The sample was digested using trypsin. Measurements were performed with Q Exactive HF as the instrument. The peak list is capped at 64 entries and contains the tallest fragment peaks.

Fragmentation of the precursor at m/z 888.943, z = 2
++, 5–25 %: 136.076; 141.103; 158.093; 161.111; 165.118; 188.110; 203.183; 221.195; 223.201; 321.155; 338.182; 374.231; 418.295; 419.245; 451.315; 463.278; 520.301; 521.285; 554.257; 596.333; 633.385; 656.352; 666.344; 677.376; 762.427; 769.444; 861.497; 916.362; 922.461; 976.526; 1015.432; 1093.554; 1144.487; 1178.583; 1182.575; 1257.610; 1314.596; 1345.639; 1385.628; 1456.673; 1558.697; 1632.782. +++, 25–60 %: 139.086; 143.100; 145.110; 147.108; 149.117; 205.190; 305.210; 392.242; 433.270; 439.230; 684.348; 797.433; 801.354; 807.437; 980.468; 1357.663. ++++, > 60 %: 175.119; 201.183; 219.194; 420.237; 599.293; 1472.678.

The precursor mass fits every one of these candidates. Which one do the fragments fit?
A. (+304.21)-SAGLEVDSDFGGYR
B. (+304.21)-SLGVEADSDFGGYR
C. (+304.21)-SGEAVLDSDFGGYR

A, i.e. (+304.21)-SAGLEVDSDFGGYR.

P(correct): 90%
Fragment matches: 136.08 is immonium Y; 158.09 is y1-NH3; 175.12 is y1; 305.21 is tag ion; 321.16 is y2-NH3; 338.18 is y2; 392.24 is b1; 463.28 is b2; 520.30 is b3; 599.29 is y5; 633.39 is b4; 762.43 is b5; 801.35 is y7; 861.50 is b6; 976.53 is b7; 1015.43 is y9; 1144.49 is y10; 1178.58 is b9; 1314.60 is y12; 1385.63 is y13
Likely also present: (+304.21)-DTYIPTVEDTYR, charge 2, m/z 888.95; its peaks: 439.23 is y3; 521.29 is b2; 554.26 is y4; 684.35 is b3; 797.43 is b4; 980.47 is y8; 1093.55 is y9; 1357.66 is y11